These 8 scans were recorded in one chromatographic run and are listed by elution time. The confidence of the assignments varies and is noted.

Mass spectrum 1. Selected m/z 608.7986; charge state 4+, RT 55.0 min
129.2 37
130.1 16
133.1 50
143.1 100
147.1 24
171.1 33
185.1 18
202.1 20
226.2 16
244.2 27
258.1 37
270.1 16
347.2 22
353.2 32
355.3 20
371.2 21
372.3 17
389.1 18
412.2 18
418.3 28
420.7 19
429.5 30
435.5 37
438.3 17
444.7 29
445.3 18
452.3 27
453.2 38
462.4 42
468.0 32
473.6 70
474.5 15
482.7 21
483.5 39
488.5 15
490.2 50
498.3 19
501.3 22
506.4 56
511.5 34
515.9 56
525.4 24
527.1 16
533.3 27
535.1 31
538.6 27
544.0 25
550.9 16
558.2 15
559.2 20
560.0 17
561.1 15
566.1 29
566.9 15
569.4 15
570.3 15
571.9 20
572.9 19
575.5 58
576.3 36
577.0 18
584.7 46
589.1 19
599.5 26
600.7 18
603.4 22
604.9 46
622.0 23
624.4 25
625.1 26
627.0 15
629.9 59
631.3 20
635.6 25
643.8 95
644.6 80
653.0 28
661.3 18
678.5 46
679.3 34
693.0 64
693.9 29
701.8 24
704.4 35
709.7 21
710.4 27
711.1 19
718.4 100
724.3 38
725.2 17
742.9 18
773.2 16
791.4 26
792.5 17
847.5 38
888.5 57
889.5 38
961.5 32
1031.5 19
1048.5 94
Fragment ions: 147.1 [y1 +K], 389.1 [y3 +NQ], 490.2 [y4 +T], 603.4 [y5 +I], 704.4 [y6 +T], 791.4 [y7 +S], 888.5 [y8 +P], 1048.5 [y9 +C[Carbamidomethyl]], 226.2 [b3++ +RLT[Phospho]], 624.4 [b10++], 693.0 [b11++ +H], 371.2 [y3-H2O], 1031.5 [y9-NH3], 452.3 [b4-H3PO4], 533.3 [b4-NH3], 575.5 [b10-H3PO4++], 643.8 [b11-H3PO4++], 129.2 [a1 or y1-H2O], 270.1 [b2 or b5-H3PO4++], 353.2 [b3-H3PO4 or y6++], 462.4 [b8-H3PO4++ or b11+++], 584.7 [precursor-H3PO4++++], 889.5 [y8 isotope]
Top hit: RLT[Phospho]VSNNRPEHC[Carbamidomethyl]PSTITNQK (60%); alternatively RLTVS[Phospho]NNRPEHC[Carbamidomethyl]PSTITNQK (40%)
Precursor neutral mass: 2431.165 Da

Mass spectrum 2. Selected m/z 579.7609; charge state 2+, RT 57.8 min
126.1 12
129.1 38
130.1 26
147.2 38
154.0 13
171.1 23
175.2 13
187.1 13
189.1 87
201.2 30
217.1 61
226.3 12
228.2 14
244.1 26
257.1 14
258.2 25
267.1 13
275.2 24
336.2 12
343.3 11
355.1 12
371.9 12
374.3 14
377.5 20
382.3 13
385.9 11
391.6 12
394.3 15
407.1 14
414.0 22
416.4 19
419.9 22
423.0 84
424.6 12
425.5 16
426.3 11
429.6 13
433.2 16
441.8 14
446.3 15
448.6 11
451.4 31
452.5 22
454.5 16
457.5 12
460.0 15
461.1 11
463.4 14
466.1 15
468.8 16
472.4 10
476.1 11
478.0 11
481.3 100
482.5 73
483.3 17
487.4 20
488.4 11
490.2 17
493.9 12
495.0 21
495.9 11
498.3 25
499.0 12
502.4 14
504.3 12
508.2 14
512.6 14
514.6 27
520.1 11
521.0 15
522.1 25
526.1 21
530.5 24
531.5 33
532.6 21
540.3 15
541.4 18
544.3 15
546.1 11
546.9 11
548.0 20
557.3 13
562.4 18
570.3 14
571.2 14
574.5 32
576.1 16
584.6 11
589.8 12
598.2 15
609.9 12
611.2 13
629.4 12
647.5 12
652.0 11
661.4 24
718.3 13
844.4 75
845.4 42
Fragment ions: 147.2 [y1 +K], 275.2 [y2 +Q], 374.3 [y3 +V], 487.4 [y4 +L], 574.5 [y5 +S], 661.4 [y6 +S], 217.1 [b2 +SE], 498.3 [b5 +GS[Phospho]G], 129.1 [y1-H2O], 844.4 [y9-H3PO4], 343.3 [b4-H3PO4], 189.1 [a2], 423.0 [y9-H3PO4++ or b4-H2O], 845.4 [y9-H3PO4 isotope]
Top hit: SEGS[Phospho]GSSLVQK (98%)
Cleavages seen: 7 of 10
Precursor neutral mass: 1157.507 Da

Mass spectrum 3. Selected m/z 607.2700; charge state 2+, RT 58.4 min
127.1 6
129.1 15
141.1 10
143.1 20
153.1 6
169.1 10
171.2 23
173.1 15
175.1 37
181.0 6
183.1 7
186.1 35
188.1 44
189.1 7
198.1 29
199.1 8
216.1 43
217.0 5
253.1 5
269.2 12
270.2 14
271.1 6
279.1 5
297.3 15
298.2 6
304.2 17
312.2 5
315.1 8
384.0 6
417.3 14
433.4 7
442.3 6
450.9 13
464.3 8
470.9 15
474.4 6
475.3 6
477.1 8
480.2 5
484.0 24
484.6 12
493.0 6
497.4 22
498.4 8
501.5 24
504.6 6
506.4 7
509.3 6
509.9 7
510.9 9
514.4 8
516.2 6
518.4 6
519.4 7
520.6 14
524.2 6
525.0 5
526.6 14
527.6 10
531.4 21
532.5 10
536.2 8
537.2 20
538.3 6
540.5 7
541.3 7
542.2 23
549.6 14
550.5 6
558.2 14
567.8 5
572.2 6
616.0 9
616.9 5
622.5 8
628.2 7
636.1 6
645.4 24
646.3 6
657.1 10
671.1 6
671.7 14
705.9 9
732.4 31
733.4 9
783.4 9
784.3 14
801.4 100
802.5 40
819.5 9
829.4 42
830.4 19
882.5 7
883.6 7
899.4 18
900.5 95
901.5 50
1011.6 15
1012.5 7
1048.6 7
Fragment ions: 175.1 [y1 +R], 304.2 [y2 +E], 417.3 [y3 +L], 531.4 [y4 +N], 645.4 [y5 +N], 732.4 [y6 +S], 899.4 [y7 +S[Phospho]], 216.1 [b2 +NT], 315.1 [b3 +V], 628.2 [y5-NH3], 801.4 [y7-H3PO4], 900.5 [y8-H3PO4], 198.1 [b2-H2O], 188.1 [a2], 558.2 [precursor-H3PO4++], 646.3 [y5 isotope], 733.4 [y6 isotope], 802.5 [y7-H3PO4 isotope], 901.5 [y8-H3PO4 isotope]
Top hit: NTVS[Phospho]SNNLER (95%)
Cleavages seen: 8 of 9
Precursor neutral mass: 1212.525 Da

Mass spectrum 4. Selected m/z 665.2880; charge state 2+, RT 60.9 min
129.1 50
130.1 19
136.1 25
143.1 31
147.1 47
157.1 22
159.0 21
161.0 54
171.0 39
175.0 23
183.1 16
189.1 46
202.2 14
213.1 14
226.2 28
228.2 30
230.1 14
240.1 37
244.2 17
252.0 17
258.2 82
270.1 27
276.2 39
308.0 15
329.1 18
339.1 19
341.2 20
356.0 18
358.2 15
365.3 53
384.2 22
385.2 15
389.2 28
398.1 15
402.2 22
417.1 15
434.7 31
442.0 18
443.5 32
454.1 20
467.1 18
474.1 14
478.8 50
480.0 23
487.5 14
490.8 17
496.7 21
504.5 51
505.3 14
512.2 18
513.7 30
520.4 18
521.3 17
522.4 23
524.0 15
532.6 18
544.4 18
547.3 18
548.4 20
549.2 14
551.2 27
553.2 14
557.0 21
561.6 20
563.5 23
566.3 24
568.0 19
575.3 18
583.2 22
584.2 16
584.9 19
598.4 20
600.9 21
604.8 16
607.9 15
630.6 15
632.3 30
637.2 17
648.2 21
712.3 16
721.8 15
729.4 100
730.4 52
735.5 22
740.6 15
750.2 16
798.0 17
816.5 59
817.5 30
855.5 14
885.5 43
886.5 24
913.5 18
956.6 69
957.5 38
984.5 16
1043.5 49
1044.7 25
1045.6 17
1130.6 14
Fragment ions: 147.1 [y1 +K], 389.2 [y3 +LE], 504.5 [y4 +D], 632.3 [y5 +Q], 729.4 [y6 +P], 365.3 [y6++], 816.5 [y7 +S], 189.1 [b2 +TS], 129.1 [y1-H2O], 885.5 [y8-H3PO4], 443.5 [y8-H3PO4++], 1043.5 [y10-H3PO4], 1130.6 [y11-H3PO4], 171.0 [b2-H2O], 258.2 [b3-H2O], 329.1 [b4-H2O], 583.2 [b6-H2O], 161.0 [a2], 276.2 [y2 or b3], 505.3 [y4 isotope], 730.4 [y6 isotope], 817.5 [y7 isotope], 886.5 [y8-H3PO4 isotope], 1044.7 [y10-H3PO4 isotope]
Top hit: TSSAS[Phospho]SPQDLEK (70%); alternatively TSSASS[Phospho]PQDLEK (25%)
Precursor neutral mass: 1328.561 Da

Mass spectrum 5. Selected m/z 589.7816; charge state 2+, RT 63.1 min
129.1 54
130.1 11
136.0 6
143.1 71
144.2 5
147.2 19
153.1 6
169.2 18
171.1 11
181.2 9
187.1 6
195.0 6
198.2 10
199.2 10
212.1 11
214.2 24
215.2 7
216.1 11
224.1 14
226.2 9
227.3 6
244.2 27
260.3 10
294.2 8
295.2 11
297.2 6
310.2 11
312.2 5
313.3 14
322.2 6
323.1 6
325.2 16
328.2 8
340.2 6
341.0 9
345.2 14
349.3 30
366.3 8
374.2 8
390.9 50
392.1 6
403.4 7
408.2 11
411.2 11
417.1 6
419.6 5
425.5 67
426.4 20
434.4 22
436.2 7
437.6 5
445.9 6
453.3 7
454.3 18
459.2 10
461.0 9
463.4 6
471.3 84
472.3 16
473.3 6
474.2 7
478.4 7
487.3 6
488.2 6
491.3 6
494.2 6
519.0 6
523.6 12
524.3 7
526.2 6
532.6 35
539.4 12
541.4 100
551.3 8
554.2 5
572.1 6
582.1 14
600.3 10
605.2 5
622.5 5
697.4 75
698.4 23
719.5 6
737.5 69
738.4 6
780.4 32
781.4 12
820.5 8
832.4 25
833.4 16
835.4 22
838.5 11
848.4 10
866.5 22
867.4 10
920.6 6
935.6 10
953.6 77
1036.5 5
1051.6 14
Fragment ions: 147.2 [y1 +K], 260.3 [y2 +L], 374.2 [y3 +N], 471.3 [y4 +P], 600.3 [y5 +E], 697.4 [y6 +P], 349.3 [y6++], 1036.5 [y9 +AST[Phospho]], 143.1 [b2 +AA], 214.2 [b3 +A], 129.1 [y1-H2O], 453.3 [y4-H2O], 454.3 [y4-NH3], 780.4 [y7-H3PO4], 390.9 [y7-H3PO4++], 434.4 [y8-H3PO4++], 472.3 [y4 isotope], 698.4 [y6 isotope], 781.4 [y7-H3PO4 isotope]
Top hit: AAAST[Phospho]PEPNLK (90%); alternatively AAAS[Phospho]TPEPNLK (10%)
Cleavages seen: 8 of 10
Precursor neutral mass: 1177.549 Da

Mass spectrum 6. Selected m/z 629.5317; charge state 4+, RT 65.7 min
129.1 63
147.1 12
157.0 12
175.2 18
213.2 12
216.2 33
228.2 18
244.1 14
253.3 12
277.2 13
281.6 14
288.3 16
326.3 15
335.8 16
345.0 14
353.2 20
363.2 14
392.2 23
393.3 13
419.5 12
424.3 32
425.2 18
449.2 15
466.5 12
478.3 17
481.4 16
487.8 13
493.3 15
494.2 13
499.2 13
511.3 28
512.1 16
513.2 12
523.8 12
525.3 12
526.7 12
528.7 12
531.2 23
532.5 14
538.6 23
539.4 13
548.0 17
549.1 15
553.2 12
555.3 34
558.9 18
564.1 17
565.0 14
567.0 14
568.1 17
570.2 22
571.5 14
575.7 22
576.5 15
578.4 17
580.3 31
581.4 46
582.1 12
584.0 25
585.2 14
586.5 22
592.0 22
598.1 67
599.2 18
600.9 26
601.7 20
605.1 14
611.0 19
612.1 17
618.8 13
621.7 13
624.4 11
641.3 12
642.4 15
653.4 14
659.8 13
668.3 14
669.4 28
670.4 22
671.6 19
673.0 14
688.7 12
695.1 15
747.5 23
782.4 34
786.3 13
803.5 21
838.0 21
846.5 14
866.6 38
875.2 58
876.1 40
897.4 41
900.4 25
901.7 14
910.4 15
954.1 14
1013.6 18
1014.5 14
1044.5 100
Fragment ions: 175.2 [y1 +R], 288.3 [y2 +L], 425.2 [y3 +H], 539.4 [y4 +N], 900.4 [y7 +DDM], 1013.6 [y8 +L], 747.5 [y12++], 353.2 [b3 +RPV], 424.3 [b4 +A], 511.3 [b5 +S], 669.4 [b7 +SA], 653.4 [y5-NH3], 493.3 [b5-H2O], 580.3 [b6-H2O], 129.1 [a1], 605.1 [precursor-H3PO4++++], 1014.5 [y8 isotope]
Top hit: RPVASSAGS[Phospho]ENNDHLDDMNHLR (98%)
Cleavages seen: 11 of 21
Precursor neutral mass: 2514.098 Da

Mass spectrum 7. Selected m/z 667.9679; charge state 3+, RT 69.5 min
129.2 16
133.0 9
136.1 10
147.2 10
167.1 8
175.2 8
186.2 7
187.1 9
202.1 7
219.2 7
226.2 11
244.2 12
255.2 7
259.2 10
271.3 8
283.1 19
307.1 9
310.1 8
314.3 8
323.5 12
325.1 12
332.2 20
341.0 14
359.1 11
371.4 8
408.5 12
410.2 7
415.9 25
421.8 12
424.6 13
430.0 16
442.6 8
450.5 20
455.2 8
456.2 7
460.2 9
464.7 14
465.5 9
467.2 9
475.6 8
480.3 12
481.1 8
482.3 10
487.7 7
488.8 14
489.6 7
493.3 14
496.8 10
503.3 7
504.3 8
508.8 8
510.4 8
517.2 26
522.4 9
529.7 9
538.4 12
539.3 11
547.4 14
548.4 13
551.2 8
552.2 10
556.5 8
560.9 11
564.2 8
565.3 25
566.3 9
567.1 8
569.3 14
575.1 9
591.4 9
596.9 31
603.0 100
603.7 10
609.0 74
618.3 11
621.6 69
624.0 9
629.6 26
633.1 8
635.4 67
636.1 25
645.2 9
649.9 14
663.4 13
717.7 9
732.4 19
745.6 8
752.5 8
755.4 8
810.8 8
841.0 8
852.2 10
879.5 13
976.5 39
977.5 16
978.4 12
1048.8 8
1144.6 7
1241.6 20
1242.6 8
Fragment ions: 175.2 [y1 +R], 167.1 [y3++ +TG], 517.2 [y5 +PS], 259.2 [y5++], 645.2 [y6 +Q], 732.4 [y7 +S], 879.5 [y8 +F], 976.5 [y9 +P], 488.8 [y9++], 1144.6 [y11 +PA], 1241.6 [y12 +P], 621.6 [y12++], 271.3 [b2 +NR], 136.1 [b2++], 636.1 [b10++], 332.2 [b5-H3PO4++], 464.7 [b8-H3PO4++], 410.2 [a3], 635.4 [precursor-H3PO4+++], 977.5 [y9 isotope], 1242.6 [y12 isotope]
Top hit: NRS[Phospho]RS[Phospho]PPAPFSQPSTGR (99%)
Cleavages seen: 10 of 16
Precursor neutral mass: 2000.882 Da

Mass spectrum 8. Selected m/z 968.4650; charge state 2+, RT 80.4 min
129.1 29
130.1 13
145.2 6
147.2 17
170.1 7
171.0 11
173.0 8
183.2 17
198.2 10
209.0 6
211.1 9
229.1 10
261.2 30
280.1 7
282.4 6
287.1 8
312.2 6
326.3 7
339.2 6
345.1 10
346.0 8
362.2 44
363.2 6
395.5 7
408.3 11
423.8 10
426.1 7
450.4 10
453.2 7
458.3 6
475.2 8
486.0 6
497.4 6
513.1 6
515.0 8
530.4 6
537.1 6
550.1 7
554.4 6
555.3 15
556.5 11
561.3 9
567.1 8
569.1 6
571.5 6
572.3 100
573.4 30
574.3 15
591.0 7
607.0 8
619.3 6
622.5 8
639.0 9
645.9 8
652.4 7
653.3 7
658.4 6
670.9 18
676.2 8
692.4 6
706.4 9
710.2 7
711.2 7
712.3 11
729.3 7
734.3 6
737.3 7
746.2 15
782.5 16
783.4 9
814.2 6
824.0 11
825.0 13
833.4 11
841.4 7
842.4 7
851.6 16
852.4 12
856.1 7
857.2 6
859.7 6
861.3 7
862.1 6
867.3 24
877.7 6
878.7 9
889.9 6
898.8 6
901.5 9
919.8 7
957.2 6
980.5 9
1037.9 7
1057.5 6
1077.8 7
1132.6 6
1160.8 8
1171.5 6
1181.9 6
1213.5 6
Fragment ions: 147.2 [y1 +K], 261.2 [y2 +N], 362.2 [y3 +T], 572.3 [y5 +PI], 782.5 [y7 +PI], 173.0 [b2 +TA], 287.1 [b3 +N], 746.2 [b7], 129.1 [y1-H2O], 458.3 [y4-NH3], 554.4 [y5-H2O], 555.3 [y5-NH3], 851.6 [y8-H3PO4], 833.4 [y15-H3PO4++], 729.3 [b7-NH3], 841.4 [b8-H2O], 145.2 [a2], 475.2 [y4 or y8++], 363.2 [y3 isotope], 573.4 [y5 isotope], 783.4 [y7 isotope]
Top hit: TANNDDDIKS[Phospho]PIPITNK (99%)
Cleavages seen: 8 of 16
Precursor neutral mass: 1934.915 Da

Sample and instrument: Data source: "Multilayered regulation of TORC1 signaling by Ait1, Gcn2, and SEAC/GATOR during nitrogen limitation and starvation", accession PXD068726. The sample was obtained from Saccharomyces cerevisiae. Proteolysis: trypsin. Analysis was carried out on Orbitrap Fusion Lumos. MS2 resolution: low (0.5 m/z tolerance).